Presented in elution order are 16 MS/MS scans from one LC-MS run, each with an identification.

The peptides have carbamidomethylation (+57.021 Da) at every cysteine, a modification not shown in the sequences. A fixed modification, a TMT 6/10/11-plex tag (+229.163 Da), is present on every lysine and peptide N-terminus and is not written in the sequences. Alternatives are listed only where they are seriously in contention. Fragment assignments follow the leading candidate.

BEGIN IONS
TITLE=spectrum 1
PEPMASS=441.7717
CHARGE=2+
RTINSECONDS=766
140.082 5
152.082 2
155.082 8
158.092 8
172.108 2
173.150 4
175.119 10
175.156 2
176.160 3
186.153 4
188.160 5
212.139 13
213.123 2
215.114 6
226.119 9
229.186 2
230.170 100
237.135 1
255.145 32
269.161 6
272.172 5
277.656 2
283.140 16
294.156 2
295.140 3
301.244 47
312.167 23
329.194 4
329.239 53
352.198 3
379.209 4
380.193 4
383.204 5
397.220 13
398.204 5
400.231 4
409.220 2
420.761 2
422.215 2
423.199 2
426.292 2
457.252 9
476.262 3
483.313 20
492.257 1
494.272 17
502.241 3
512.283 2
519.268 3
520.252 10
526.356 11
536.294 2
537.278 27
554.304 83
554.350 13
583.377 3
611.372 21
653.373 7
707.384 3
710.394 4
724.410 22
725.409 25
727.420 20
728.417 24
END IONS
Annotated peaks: 230.170 [whole tag]; 554.304 [y6]; 329.239 [b1]; 301.244 [a1]; 255.145 [y2-17]; 537.278 [y6-17]; 312.167 [y3-17]; 611.372 [b5]; 483.313 [b3]; 283.140 [int(PGAG)]; 554.350 [b4]; 526.356 [a4]; 175.119 [y1]; 226.119 [int(PGA)]; 457.252 [y5]; 158.092 [y1-17]; 155.082 [int(PG)]; 383.204 [y4-17]; 272.172 [y2]; 329.194 [y3]; 400.231 [y4]; 380.193 [int(PGAGP)]; 583.377 [a5]; 277.656 [y6^2]; 426.292 [b2]
Putative IDs: {"VPGAGPR": 0.99}
Molecular formula: C36[13C]4H68N11[15N]O10
Taxon: Rattus norvegicus
Order taken from the database: none

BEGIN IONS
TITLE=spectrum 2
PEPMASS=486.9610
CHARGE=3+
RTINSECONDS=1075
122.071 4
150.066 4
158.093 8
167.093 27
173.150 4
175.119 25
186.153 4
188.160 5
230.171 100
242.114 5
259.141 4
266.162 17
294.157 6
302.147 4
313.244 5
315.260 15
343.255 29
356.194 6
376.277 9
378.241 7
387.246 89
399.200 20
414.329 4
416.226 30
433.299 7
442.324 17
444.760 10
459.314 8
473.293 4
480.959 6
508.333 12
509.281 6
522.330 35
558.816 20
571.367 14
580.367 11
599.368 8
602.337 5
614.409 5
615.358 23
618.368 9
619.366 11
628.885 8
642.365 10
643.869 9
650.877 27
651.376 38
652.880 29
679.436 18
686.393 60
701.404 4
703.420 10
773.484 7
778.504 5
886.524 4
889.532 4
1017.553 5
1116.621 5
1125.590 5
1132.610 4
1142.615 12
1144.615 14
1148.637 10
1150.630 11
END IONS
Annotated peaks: 230.171 [whole tag]; 387.246 [y5^2]; 686.393 [b4]; 522.330 [b5^2]; 416.226 [y4]; 343.255 [b1]; 175.119 [y1]; 399.200 [y4-17]; 558.816 [y8^2]; 442.324 [b2]; 315.260 [a1]; 571.367 [b3]; 444.760 [y6^2]; 158.093 [y1-17]; 599.368 [b7^2]; 773.484 [y5]; 378.241 [y5-18^2]; 480.959 [p-18^3]; 509.281 [y7^2]; 1017.553 [y7]; 242.114 [int(PGS)]; 602.337 [int(EDK)]; 1116.621 [y8]; 302.147 [y3-17]; 701.404 [int(VEDK)]; 473.293 [int(DK)]; 414.329 [a2]
Putative IDs: {"LVEDKPGSR": 0.99}
Molecular formula: C58[13C]8H113N15[15N]2O19
Taxon: Rattus norvegicus
Order taken from the database: P6-G7

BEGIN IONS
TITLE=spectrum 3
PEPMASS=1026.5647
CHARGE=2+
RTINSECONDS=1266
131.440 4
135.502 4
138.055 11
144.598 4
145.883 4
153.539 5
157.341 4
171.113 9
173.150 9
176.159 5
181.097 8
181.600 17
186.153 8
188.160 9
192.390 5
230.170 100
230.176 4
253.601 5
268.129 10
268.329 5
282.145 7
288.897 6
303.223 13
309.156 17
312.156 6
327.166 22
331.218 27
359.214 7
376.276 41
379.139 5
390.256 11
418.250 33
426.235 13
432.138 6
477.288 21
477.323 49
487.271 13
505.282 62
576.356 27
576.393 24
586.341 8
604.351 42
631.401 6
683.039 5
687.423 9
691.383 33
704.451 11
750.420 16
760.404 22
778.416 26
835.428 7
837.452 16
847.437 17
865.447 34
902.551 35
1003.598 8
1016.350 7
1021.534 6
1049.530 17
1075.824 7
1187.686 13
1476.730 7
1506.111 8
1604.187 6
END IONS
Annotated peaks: 230.170 [whole tag]; 505.282 [b3]; 477.323 [y2]; 604.351 [b4]; 376.276 [y1]; 902.551 [y6]; 865.447 [b7]; 691.383 [b5]; 418.250 [b2]; 331.218 [b1]; 576.356 [a4]; 778.416 [b6]; 576.393 [y3]; 327.166 [int(PTQ)]; 760.404 [b6-18]; 477.288 [a3]; 847.437 [b7-18]; 1049.530 [b9]; 309.156 [int(PTQ-18)]; 750.420 [a6]; 837.452 [a7]; 487.271 [b3-18]; 1187.686 [y9]; 426.235 [int(PTQV)]; 303.223 [a1]; 390.256 [a2]; 704.451 [y4]; 687.423 [y4-17]; 586.341 [b4-18]; 1003.598 [y7]; 1476.730 [b13]; 1021.534 [a9]
Putative IDs: {"TSSVSSSPSTPTQVTK": 0.99}
Molecular formula: C81[13C]8H152N20[15N]2O32
Taxon: Rattus norvegicus
Order taken from the database: P8-S9, P11-T12

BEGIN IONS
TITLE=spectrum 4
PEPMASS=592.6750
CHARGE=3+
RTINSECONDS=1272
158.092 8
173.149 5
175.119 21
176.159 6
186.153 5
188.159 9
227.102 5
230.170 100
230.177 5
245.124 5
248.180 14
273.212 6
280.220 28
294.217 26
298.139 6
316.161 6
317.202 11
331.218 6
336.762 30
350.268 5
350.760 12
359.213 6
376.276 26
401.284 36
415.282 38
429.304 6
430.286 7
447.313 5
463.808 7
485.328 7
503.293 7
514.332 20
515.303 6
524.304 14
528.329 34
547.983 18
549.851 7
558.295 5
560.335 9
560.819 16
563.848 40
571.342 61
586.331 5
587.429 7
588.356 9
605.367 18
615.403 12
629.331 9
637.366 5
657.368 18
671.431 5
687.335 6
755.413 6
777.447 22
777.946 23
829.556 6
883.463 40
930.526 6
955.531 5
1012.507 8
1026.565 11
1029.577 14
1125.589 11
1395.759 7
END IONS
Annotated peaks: 230.170 [whole tag]; 571.342 [p-64^3]; 563.848 [b6^2]; 883.463 [y8-64]; 415.282 [b3^2]; 528.329 [b5^2]; 294.217 [b1^2]; 175.119 [y1]; 657.368 [y6-64]; 350.760 [b2^2]; 1125.589 [y10-64]; 1012.507 [y9-64]; 158.092 [y1-17]; 587.429 [b1]; 503.293 [y4]; 463.808 [b4^2]; 829.556 [b3]; 298.139 [int(PEA)]; 586.331 [y5-64]; 245.124 [y2-17]; 637.366 [b7^2]
Putative IDs: {"KIEPEAM(ox)LQSR": 0.99}
Molecular formula: C71[13C]8H136N18[15N]2O23S
Taxon: Rattus norvegicus
Order taken from the database: L8-S10

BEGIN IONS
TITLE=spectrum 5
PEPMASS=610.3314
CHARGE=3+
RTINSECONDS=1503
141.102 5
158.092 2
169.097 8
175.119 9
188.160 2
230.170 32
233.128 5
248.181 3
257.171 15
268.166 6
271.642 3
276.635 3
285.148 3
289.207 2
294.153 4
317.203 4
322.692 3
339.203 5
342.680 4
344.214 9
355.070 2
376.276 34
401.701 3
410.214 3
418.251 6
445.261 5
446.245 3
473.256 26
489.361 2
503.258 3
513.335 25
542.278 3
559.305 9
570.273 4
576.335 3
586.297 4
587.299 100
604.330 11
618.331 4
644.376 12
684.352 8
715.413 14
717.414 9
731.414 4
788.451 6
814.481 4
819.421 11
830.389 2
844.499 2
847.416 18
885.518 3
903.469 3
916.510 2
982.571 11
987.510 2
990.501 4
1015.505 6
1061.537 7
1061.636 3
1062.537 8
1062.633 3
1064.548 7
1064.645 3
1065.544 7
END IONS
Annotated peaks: 587.299 [b3]; 376.276 [y1]; 230.170 [whole tag]; 473.256 [b2]; 513.335 [y2]; 847.416 [b5]; 257.171 [y2^2]; 715.413 [y4]; 644.376 [y3]; 819.421 [a5]; 982.571 [y7]; 604.330 [p-18^3]; 559.305 [a3]; 344.214 [b1]; 684.352 [b4]; 169.097 [int(PA)]; 1015.505 [b7]; 268.166 [int(PAV)]; 141.102 [int(PA-28)]; 445.261 [a2]; 339.203 [int(PAVA)]; 570.273 [b3-17]; 814.481 [y5]; 885.518 [y6]; 322.692 [y3^2]; 987.510 [a7]; 830.389 [b5-17]
Putative IDs: {"NENPYPAVAMHK": 0.99}
Molecular formula: C76[13C]8H131N19[15N]2O22S
Taxon: Rattus norvegicus
Order taken from the database: none

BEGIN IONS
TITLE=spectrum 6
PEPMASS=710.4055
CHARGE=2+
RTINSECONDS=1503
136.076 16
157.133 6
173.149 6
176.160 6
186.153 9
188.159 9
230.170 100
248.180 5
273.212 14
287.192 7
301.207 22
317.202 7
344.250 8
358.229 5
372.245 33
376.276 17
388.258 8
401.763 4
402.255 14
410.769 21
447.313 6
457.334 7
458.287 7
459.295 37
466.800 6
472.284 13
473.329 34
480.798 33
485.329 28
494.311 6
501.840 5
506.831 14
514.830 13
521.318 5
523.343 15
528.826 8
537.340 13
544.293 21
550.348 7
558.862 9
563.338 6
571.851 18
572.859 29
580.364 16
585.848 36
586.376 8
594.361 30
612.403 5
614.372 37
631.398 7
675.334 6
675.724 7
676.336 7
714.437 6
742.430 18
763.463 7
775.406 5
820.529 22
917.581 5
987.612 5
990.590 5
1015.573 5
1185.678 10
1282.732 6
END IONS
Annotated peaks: 230.170 [whole tag]; 544.293 [b4]; 376.276 [y1]; 287.192 [b1]; 447.313 [y2]; 675.334 [b5]; 358.229 [b2]
Putative IDs: {"GAADMVAQAK": 0.90}
Molecular formula: C55[13C]8H108N14[15N]2O18S
Taxon: Rattus norvegicus
Order taken from the database: A3-D4, V6-Q8

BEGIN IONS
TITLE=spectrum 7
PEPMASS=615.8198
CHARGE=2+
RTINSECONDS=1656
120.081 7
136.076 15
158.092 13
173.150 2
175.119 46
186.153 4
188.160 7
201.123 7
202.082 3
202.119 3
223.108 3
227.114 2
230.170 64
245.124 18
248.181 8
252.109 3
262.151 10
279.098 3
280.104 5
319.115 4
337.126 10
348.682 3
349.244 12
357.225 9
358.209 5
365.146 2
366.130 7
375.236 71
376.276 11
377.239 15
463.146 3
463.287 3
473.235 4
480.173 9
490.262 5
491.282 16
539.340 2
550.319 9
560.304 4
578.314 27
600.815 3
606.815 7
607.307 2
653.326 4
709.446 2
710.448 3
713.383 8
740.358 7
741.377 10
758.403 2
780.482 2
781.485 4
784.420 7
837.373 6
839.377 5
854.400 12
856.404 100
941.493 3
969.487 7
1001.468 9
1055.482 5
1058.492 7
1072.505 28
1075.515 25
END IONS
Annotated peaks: 856.404 [b5]; 375.236 [y3]; 230.170 [whole tag]; 175.119 [y1]; 578.314 [b3]; 245.124 [y2-17]; 491.282 [b2]; 377.239 [b1]; 136.076 [Y immonium]; 158.092 [y1-17]; 854.400 [y7]; 349.244 [a1]; 741.377 [b4]; 262.151 [y2]; 480.173 [int(NSYD)]; 357.225 [y3-18]; 550.319 [a3]; 713.383 [a4]; 120.081 [F immonium]; 366.130 [int(SYD)]; 606.815 [p-18^2]; 969.487 [b6]; 201.123 [int(IS)]; 740.358 [y6]; 837.373 [y7-17]; 490.262 [y4]; 358.209 [y3-17]; 839.377 [b5-17]; 473.235 [y4-17]; 653.326 [y5]; 560.304 [b3-18]; 279.098 [int(YD)]; 202.082 [int(NS)]; 941.493 [a6]; 463.287 [a2]; 607.307 [p-17^2]; 365.146 [int(NSY)]
Putative IDs: {"FNSYDISR": 0.99}
Molecular formula: C52[13C]4H84N13[15N]O17
Taxon: Rattus norvegicus
Order taken from the database: none

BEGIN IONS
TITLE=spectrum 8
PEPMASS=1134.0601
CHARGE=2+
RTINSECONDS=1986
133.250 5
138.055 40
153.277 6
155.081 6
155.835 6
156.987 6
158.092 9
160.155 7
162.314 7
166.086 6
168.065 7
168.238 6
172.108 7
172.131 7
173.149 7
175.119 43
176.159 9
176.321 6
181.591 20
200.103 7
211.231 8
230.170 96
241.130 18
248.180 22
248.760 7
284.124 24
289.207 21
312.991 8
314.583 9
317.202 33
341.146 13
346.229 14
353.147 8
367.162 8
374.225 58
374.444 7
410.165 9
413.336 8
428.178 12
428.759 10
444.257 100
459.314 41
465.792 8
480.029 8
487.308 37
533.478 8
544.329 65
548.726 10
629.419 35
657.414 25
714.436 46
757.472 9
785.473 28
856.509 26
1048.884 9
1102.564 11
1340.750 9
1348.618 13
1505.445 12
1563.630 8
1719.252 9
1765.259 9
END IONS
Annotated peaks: 444.257 [y4-64]; 230.170 [whole tag]; 544.329 [b4]; 374.225 [b2]; 714.436 [b6]; 175.119 [y1]; 459.314 [a3]; 487.308 [b3]; 629.419 [a5]; 317.202 [b1]; 785.473 [b7]; 856.509 [b8]; 657.414 [b5]; 284.124 [int(PAD)]; 289.207 [a1]; 346.229 [a2]; 341.146 [int(GPAD)]; 757.472 [a7]; 158.092 [y1-17]; 200.103 [int(GAA)]
Putative IDs: {"SGLGLGAASGSTSGSGPADSVM(ox)R": 0.90}
Molecular formula: C88[13C]4H156N27[15N]O36S
Taxon: Rattus norvegicus
Order taken from the database: S9-M22

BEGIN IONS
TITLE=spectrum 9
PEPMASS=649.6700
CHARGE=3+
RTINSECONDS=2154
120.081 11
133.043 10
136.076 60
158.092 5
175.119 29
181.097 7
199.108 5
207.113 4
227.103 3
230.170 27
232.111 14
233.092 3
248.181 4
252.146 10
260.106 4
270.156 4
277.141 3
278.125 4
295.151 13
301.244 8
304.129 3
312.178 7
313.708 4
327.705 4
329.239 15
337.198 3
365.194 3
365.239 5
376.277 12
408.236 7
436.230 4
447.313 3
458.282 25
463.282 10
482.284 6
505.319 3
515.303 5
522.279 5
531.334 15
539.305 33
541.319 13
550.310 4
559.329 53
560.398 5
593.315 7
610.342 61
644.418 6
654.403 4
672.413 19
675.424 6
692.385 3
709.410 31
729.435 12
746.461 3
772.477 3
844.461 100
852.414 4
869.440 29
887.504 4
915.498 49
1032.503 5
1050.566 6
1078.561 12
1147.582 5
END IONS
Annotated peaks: 844.461 [b6]; 610.342 [y6]; 136.076 [Y immonium]; 559.329 [b3]; 915.498 [b7]; 539.305 [y5]; 709.410 [y7]; 175.119 [y1]; 869.440 [y8]; 230.170 [whole tag]; 458.282 [b2]; 672.413 [b4]; 531.334 [a3]; 329.239 [b1]; 232.111 [int(CV-28)]; 541.319 [b3-18]; 295.151 [y2-17]; 729.435 [b5]; 1078.561 [b8]; 133.043 [C(cam) immonium]; 301.244 [a1]; 593.315 [y6-17]; 312.178 [y2]; 408.236 [y3-17]; 644.418 [a4]; 482.284 [y4]; 1050.566 [a8]; 1032.503 [y9]; 158.092 [y1-17]; 522.279 [y5-17]; 654.403 [b4-18]; 260.106 [int(CV)]; 852.414 [y8-17]; 270.156 [y5^2]; 887.504 [a7]; 365.194 [int(GGLH)]; 692.385 [y7-17]
Putative IDs: {"VETIGDAYCVAGGLHR": 0.99}
Molecular formula: C81[13C]4H136N23[15N]O26S
Order taken from the database: G13-L14

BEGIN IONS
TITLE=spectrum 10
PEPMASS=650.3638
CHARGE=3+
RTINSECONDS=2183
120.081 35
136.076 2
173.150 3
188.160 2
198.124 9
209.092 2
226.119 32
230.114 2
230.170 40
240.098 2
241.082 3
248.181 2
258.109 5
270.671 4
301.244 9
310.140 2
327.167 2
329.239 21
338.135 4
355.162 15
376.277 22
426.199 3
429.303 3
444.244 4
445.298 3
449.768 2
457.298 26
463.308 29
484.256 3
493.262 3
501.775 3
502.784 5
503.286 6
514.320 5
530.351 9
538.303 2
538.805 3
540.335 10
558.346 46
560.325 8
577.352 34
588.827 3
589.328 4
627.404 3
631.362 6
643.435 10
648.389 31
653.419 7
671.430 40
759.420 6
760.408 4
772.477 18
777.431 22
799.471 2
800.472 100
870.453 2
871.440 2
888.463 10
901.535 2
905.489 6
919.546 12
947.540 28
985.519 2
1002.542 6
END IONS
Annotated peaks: 800.472 [b5]; 558.346 [b3]; 230.170 [whole tag]; 671.430 [b4]; 120.081 [F immonium]; 577.352 [y3]; 226.119 [int(PQ)]; 648.389 [y4]; 463.308 [y2]; 947.540 [b6]; 457.298 [b2]; 376.277 [y1]; 777.431 [y5]; 329.239 [b1]; 772.477 [a5]; 355.162 [int(PQE)]; 919.546 [a6]; 643.435 [a4]; 888.463 [y6-17]; 540.335 [b3-18]; 530.351 [a3]; 301.244 [a1]; 198.124 [int(PQ-28)]; 560.325 [y3-17]; 653.419 [b4-18]; 1002.542 [y7]; 759.420 [y5-18]; 631.362 [y4-17]; 905.489 [y6]; 258.109 [int(QE)]; 760.408 [y5-17]; 444.244 [y6-18^2]; 426.199 [int(PQEA)]; 493.262 [y7-17^2]; 445.298 [y2-18]; 501.775 [y7^2]; 429.303 [a2]; 240.098 [int(QE-18)]; 230.114 [int(QT)]; 985.519 [y7-17]
Putative IDs: {"VQTLEFPQEANSK": 0.99}
Molecular formula: C81[13C]8H143N19[15N]2O27
Taxon: Rattus norvegicus
Order taken from the database: none

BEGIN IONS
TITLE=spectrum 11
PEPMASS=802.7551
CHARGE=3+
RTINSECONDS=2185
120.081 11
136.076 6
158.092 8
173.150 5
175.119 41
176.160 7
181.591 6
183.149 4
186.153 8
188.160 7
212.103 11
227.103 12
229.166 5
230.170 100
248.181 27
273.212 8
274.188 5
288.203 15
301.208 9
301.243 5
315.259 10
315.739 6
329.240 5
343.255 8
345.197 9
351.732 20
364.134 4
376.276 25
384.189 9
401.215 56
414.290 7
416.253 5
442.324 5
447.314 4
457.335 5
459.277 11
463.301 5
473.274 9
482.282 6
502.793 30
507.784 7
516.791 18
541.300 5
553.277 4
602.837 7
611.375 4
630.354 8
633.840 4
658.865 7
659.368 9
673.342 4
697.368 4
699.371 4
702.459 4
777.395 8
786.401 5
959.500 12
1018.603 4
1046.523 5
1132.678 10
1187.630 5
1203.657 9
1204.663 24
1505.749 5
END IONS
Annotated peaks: 230.170 [whole tag]; 175.119 [y1]; 351.732 [b2^2]; 516.791 [b5^2]; 288.203 [y2]; 959.500 [y8]; 473.274 [b4^2]; 659.368 [b8^2 M+1]; 630.354 [b7^2]; 158.092 [y1-17]; 658.865 [b8^2]; 507.784 [b5-18^2]; 416.253 [b3^2]; 702.459 [b2]
Putative IDs: {"KDENSINGMPNMTVELR": 0.99}
Molecular formula: C95[13C]8H174N26[15N]2O33S2
Taxon: Rattus norvegicus
Order taken from the database: K1-D2, I6-N7, P10-E15

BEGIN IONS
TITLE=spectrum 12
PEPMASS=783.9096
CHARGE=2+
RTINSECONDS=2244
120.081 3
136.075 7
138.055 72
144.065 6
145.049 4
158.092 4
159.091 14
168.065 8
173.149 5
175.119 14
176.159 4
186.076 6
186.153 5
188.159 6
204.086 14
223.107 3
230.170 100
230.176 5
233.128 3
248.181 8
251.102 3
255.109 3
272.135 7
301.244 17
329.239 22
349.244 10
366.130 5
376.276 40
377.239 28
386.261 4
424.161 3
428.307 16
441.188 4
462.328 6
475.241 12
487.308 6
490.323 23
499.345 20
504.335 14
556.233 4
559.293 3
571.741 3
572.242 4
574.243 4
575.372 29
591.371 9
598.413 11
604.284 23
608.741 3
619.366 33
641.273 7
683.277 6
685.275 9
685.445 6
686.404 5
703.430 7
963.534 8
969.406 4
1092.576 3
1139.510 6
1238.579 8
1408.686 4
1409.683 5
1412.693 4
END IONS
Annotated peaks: 230.170 [whole tag]; 604.284 [y4]; 329.239 [b1]; 499.345 [b3]; 301.244 [a1]; 428.307 [b2]; 159.091 [W immonium]; 175.119 [y1]; 475.241 [y3]; 598.413 [b4]; 963.534 [b7]; 1238.579 [y10]; 272.135 [y2-17]; 136.075 [Y immonium]; 1139.510 [y9]; 685.445 [b5]; 366.130 [int(SYD)]; 969.406 [y7]; 158.092 [y1-17]; 1092.576 [b8]
Putative IDs: {"VVAVSYDEWNR": 0.99}
Molecular formula: C68[13C]4H108N17[15N]O21
Taxon: Rattus norvegicus
Order taken from the database: Y6-D7, W9-N10

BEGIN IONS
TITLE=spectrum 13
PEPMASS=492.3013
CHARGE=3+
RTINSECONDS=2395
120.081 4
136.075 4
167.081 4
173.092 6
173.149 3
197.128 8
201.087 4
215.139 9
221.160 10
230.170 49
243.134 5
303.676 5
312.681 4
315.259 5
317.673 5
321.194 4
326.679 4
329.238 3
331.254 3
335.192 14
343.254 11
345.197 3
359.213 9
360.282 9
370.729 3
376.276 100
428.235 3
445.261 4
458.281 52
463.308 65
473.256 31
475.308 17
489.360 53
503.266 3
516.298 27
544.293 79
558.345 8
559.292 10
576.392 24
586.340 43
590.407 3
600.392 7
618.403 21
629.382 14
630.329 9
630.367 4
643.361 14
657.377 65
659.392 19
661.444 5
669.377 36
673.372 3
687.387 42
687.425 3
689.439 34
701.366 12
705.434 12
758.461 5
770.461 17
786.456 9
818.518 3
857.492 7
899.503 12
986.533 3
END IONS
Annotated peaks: 376.276 [y1]; 489.360 [y2]; 458.281 [b2]; 230.170 [whole tag]; 586.340 [b3]; 687.387 [b4]; 669.377 [b4-18]; 689.439 [y4]; 618.403 [y3]; 659.392 [a4]; 343.254 [b1]; 786.456 [b5]; 215.139 [int(EL-28)]; 558.345 [a3]; 857.492 [b6]; 600.392 [y3-18]; 173.092 [int(AE-28)]; 758.461 [a5]; 315.259 [a1]; 243.134 [int(EL)]; 201.087 [int(AE)]; 986.533 [b7]
Putative IDs: {"LDQTVAELK": 0.99}
Molecular formula: C60[13C]8H117N13[15N]2O20
Taxon: Rattus norvegicus
Order taken from the database: none

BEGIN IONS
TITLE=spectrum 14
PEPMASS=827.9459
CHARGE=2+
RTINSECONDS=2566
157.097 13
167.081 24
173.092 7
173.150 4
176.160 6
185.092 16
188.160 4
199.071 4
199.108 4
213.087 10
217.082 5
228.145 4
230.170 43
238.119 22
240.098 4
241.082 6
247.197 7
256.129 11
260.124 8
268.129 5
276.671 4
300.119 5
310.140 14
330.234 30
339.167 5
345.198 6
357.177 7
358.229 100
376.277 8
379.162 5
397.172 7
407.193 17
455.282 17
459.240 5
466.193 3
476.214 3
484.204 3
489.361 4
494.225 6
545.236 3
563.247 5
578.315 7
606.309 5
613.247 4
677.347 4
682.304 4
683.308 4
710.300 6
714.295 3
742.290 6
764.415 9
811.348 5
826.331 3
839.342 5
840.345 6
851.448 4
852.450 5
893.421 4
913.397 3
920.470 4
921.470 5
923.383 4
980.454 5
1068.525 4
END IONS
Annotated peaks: 230.170 [whole tag]; 376.277 [y1]; 578.315 [a3]; 345.198 [b1]; 606.309 [b3]; 980.454 [b7]; 459.240 [b2]; 489.361 [y2]; 677.347 [b4]; 893.421 [b6]
Putative IDs: {"DNFASESWLK": 0.90}
Molecular formula: C70[13C]8H117N15[15N]2O22
Taxon: Rattus norvegicus
Order taken from the database: S5-E6

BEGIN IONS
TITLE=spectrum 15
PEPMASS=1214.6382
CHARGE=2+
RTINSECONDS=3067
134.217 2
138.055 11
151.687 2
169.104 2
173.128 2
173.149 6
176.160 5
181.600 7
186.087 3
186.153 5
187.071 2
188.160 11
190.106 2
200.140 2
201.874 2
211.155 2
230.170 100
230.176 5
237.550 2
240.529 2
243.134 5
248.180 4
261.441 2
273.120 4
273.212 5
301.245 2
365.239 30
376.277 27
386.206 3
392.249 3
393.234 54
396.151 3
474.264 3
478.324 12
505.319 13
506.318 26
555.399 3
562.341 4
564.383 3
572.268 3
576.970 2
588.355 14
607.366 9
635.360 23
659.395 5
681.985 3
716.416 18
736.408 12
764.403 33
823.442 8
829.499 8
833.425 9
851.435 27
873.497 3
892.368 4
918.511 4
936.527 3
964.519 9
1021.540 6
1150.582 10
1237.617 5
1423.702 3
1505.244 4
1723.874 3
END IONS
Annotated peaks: 230.170 [whole tag]; 393.234 [b1]; 764.403 [b4]; 365.239 [a1]; 851.435 [b5]; 376.277 [y1]; 506.318 [b2]; 635.360 [b3]; 716.416 [y5-64]; 588.355 [y3-64]; 505.319 [y2]; 736.408 [a4]; 478.324 [a2]; 1150.582 [b8]; 964.519 [b6]; 607.366 [a3]; 833.425 [b5-18]; 829.499 [y6-64]; 823.442 [a5]; 1021.540 [b7]; 659.395 [y4-64]; 1237.617 [b9]; 243.134 [int(IE)]; 273.120 [int(SAN)]; 936.527 [a6]; 186.087 [int(AN)]; 386.206 [int(SANL)]; 187.071 [int(GE)]
Putative IDs: {"YIEESIGESANLLGAM(ox)EK": 0.99}
Molecular formula: C100[13C]8H176N22[15N]2O36S
Taxon: Rattus norvegicus
Order taken from the database: A10-M16

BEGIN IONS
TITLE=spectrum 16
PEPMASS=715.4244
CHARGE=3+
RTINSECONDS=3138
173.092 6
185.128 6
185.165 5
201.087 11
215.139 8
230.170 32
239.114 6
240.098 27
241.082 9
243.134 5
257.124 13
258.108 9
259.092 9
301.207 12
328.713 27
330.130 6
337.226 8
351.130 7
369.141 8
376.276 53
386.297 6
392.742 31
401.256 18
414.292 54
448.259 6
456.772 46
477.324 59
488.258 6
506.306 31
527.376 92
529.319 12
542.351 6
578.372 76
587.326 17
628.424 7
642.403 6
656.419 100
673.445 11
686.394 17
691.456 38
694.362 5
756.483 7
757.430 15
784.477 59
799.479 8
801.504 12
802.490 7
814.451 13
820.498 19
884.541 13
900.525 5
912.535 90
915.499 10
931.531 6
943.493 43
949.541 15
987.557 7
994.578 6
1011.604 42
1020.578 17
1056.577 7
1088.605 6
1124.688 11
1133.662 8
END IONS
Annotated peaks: 656.419 [b4]; 527.376 [b3]; 912.535 [b6]; 578.372 [y3]; 784.477 [b5]; 477.324 [y2]; 414.292 [b2]; 376.276 [y1]; 1011.604 [b7]; 691.456 [y4]; 230.170 [whole tag]; 240.098 [int(EQ-18)]; 820.498 [y5]; 1020.578 [y7]; 949.541 [y6]; 884.541 [a6]; 257.124 [int(QQ)]; 301.207 [b1]; 201.087 [int(AE)]; 1124.688 [b8]; 673.445 [y4-18]; 259.092 [int(EE)]; 258.108 [int(EQ)]; 241.082 [int(EE-18)]; 1133.662 [y8]; 215.139 [int(LT)]; 337.226 [y4-18^2]; 628.424 [a4]; 802.490 [y5-18]; 756.483 [a5]; 330.130 [int(AEE)]; 386.297 [a2]; 185.128 [int(LA)]; 173.092 [int(AE-28)]; 931.531 [y6-18]; 994.578 [b7-17]; 243.134 [int(LE)]
Putative IDs: {"AILEQQVLAEELTTK": 0.99}
Molecular formula: C90[13C]8H168N20[15N]2O30
Taxon: Rattus norvegicus
Order taken from the database: none
Looks chimeric with: LGELDGEITSTLVVQQGR [z=3] - 488.258 [y4]; 529.319 [b3]; 587.326 [y5]; 642.403 [b4]; 686.394 [y6]; 757.430 [b5]; 799.479 [y7]; 814.451 [b6]; 900.525 [y8]; 943.493 [b7]; 987.557 [y9]; 1056.577 [b8]; 1088.605 [y10]

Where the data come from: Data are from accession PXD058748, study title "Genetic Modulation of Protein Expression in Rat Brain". Sample from Rattus norvegicus. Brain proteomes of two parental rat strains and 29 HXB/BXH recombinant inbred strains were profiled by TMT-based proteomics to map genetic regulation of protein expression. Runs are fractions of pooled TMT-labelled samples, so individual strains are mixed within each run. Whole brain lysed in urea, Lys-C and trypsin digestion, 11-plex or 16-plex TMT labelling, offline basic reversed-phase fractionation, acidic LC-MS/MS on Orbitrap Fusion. Conditions of this sample: material: whole brain. Proteins were cut into peptides with trypsin. Precursors were fragmented using HCD; instrument: Orbitrap Fusion.